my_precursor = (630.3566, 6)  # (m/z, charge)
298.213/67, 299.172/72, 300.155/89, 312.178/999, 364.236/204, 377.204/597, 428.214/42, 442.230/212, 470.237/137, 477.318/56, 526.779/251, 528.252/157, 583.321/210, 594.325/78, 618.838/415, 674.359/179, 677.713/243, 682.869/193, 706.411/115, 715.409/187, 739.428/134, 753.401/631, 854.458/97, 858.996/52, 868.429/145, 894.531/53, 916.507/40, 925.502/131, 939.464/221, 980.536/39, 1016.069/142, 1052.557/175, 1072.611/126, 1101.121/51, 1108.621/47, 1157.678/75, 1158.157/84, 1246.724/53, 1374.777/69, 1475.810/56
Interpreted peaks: 312.178 is y(2), 528.252 is y(4), 753.401 is y(6), 377.204 is y(6)²⁺, 868.429 is y(7), 939.464 is y(8), 470.237 is y(8)²⁺, 1052.557 is y(9), 526.779 is y(9)²⁺, 583.321 is y(10)²⁺, 618.838 is y(11)²⁺, 682.869 is y(12)²⁺, 364.236 is b(3), 477.318 is b(4), 1246.724 is b(10), 1374.777 is b(11), 1475.810 is b(12), 858.996 is b(14)²⁺, 1016.069 is b(17)²⁺, 677.713 is b(17)³⁺, 1072.611 is b(18)²⁺, 715.409 is b(18)³⁺, 674.359 is y(12)-NH3²⁺, 298.213 is int. AII, 299.172 is int. AVQ, 300.155 is int. IAD, 428.214 is int. INEA, 442.230 is int. DPKT
ID: LLHIEELRELQTKINEAIVAVQAIIADPKTDHR
Certainty: 0.99
Chemical formula: C167H282N48O51
Monoisotopic mass: 3776.0949 Da
Error: +0.3 ppm
Share of listed intensity explained: 86%
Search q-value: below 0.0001
Order not shown by the fragments: L1-H3, E5-L10, K13-I14, N15-A17, V19-V21, P28-K29, T30-D31, H32-R33

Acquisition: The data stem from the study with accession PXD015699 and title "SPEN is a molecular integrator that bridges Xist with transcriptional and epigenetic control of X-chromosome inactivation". Taxon: Mus musculus. Recorded for this sample: material: nuclear extract; extract: GFP-trap immunoprecipitate. Enzyme: trypsin. Spectra from Q Exactive HF-X, fragmentation method HCD.